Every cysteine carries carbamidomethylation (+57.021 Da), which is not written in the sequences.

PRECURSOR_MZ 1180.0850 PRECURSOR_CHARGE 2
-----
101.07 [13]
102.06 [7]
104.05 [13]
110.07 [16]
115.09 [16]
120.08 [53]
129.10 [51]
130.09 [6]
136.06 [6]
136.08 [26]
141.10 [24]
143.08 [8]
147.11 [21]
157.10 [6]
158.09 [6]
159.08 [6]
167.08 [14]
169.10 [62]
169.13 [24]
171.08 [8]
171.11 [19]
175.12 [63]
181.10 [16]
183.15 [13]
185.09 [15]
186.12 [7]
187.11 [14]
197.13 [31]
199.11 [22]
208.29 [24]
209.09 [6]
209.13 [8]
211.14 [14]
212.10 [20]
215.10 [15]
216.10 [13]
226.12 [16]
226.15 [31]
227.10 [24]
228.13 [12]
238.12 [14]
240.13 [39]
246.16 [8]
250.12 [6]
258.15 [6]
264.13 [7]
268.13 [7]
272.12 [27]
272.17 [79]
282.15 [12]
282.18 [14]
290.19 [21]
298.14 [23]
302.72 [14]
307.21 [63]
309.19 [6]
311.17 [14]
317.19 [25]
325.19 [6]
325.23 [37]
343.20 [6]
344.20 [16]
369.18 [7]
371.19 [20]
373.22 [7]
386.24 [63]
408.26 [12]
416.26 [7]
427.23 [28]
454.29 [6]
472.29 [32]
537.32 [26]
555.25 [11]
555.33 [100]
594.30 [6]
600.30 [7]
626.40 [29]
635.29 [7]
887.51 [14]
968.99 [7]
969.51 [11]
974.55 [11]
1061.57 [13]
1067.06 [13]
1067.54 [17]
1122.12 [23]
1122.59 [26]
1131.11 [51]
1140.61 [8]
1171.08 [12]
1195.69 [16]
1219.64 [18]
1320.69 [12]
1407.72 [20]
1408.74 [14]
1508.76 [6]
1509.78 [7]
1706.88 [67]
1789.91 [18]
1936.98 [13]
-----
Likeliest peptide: KPVFT[Phospho]PTTSTSASSFNPIVAAR
Estimated confidence: 99%
PTMs: phosphorylation on T5
Error: -2.8 ppm
Bonds covered: 16 of 21
Observed mass: 2358.155 Da
Interpreted peaks: 175.12 (y1), 246.16 (y2), 317.19 (y3), 416.26 (y4), 626.40 (y6), 887.51 (y8), 974.55 (y9), 1061.57 (y10), 1219.64 (y12), 1320.69 (y13), 1407.72 (y14), 1508.76 (y15), 1706.88 (y17), 226.15 (b2), 325.23 (b3), 472.29 (b4), 158.09 (y1-NH3), 1789.91 (y18-H3PO4), 1936.98 (y19-H3PO4), 968.99 (y19-H3PO4++), 1067.06 (y21-H3PO4++), 209.13 (b2-NH3), 307.21 (b3-H2O), 454.29 (b4-H2O), 555.33 (b5-H3PO4), 635.29 (b5-H2O), 1131.11 (precursor-H3PO4++), 1171.08 (precursor-H2O++), 325.19 (internal NPI), 344.20 (internal PVF), 120.08 (immonium F), 1408.74 (y14 13C), 1509.78 (y15 13C)

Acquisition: The sample comes from Neurospora crassa. Experimental condition: strain: FGSC 2489; genotype: wild type; medium: Vogel's salts, pre-grown on 2% sucrose; treatment: cellobiose; dose: 0.5%; time: 2 minute; extract: IMAC phosphopeptide enrichment. The measurements were made on Q Exactive.